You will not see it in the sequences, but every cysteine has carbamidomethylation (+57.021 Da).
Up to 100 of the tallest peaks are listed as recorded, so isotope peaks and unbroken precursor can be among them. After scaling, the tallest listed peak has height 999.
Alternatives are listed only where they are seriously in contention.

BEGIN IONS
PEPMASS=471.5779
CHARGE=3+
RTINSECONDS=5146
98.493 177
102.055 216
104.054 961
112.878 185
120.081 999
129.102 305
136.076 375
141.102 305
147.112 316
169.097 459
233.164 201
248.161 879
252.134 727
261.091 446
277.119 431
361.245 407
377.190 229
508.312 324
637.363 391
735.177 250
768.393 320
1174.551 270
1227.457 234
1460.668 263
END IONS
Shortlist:
#1 FDPATLMEFITK, firm, 99%
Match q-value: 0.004; Observed mass: 1411.712 Da
Marked peaks: imm(F) 120.081 | imm(M) 104.054 | y2 248.161 | internal PA 169.097 | internal ME 261.091 | internal EF 277.119 | y3 361.245 | y5 637.363 | y4 508.312 | y6 768.393 | y1 147.112 | internal PA-28 141.102 | y1-18 129.102 | imm(E) 102.055

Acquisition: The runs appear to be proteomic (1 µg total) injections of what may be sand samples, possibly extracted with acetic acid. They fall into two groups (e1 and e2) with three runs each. Proteins were cut into peptides with trypsin. The fragmentation method was HCD.